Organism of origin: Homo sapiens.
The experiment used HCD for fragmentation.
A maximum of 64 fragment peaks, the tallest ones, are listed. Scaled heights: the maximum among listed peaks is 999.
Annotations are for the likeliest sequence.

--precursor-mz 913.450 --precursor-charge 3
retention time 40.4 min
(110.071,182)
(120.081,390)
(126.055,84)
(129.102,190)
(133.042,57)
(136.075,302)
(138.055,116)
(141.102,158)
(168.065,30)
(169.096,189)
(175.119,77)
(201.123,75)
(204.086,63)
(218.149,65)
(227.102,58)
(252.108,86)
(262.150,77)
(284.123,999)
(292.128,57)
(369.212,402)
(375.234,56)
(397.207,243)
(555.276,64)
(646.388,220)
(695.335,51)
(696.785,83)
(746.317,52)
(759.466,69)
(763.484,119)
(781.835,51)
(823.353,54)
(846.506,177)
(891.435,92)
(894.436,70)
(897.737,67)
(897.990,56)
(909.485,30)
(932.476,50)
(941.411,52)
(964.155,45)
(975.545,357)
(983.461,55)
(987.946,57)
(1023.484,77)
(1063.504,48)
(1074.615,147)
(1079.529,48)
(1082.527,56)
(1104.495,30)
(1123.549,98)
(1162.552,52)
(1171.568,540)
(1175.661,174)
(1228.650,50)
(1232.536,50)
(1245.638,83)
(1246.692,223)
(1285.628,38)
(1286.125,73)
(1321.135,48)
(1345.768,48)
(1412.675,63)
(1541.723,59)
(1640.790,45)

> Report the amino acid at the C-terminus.
K = lysine.

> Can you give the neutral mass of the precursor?
From (m/z − 1.00728) × 3 we get 2737.328 Da.

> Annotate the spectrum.
ion	m/z
y(2) +AK	218.15
y(6)	695.34
y(8) +C(cam)K	983.46
y(9) +V	1082.53
y(12) +SKD	1412.68
y(13) +E	1541.72
y(14) +V	1640.79
y(15)²⁺ +F	894.44
y(21)²⁺	1171.57
y(23)²⁺ +DL	1285.63
y(24)²⁺ +A	1321.14
b(2) +PA	169.10
b(3) +D	284.12
b(4) +L	397.21
b(20)²⁺	1079.53
y(1)-H2O	129.10
y(2)-NH3	201.12
y(21)-H2O²⁺	1162.55
a(2)	141.10
a(4)	369.21
internal PSLAAD	555.28
imm. F	120.08
imm. C(cam)	133.04
imm. Y	136.08
y(23)²⁺ 13C	1286.13

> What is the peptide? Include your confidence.
PADLPSLAADFVESKDVC(cam)KNYAEAK (confidence 99%)
Further peaks fit a co-eluting peptide: HNKPDEGYYQC(cam)VATVESLGTIISR [z=3] - y(1) 175.12, b(2) 252.11, y(2) 262.15, y(3) 375.23, y(6) 646.39, y(7) 759.47, y(8) 846.51, b(8) 941.41, y(9) 975.55, y(10) 1074.62, y(11) 1175.66, b(10) 1232.54, y(12) 1246.69, y(13) 1345.77